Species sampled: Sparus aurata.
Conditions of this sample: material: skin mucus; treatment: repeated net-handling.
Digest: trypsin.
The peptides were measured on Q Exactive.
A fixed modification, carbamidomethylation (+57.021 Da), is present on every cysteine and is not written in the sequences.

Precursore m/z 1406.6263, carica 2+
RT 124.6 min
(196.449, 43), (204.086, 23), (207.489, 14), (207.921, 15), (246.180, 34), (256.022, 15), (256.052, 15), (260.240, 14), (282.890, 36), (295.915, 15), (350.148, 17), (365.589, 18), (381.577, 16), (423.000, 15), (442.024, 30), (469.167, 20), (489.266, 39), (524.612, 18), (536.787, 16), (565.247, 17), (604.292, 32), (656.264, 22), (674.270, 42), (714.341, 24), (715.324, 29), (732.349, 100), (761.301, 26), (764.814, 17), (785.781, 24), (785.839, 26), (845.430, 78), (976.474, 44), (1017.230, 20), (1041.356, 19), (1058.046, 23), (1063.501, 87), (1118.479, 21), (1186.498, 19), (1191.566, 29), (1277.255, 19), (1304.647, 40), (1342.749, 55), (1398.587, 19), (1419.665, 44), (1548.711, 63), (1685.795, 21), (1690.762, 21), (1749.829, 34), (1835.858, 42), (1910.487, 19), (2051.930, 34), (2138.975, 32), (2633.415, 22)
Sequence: SNSADQASSESTVEDLQSMIQDQDVK, probability 99%
Modified residues: none
Formula: C111H182N32O51S
Monoisotopic mass: 2811.2352 Da
Bonds covered: 14 of 25
Taxon: Sparus aurata
Peak assignments:
  246.180 y2
  489.266 y4
  604.292 y5
  656.264 b7-H2O
  674.270 b7
  714.341 y6-H2O
  715.324 y6-NH3
  732.349 y6
  761.301 b8
  845.430 y7
  976.474 y8
  1063.501 y9
  1191.566 y10
  1304.647 y11
  1419.665 y12
  1548.711 y13
  1835.858 y16
  2051.930 y18
  2138.975 y19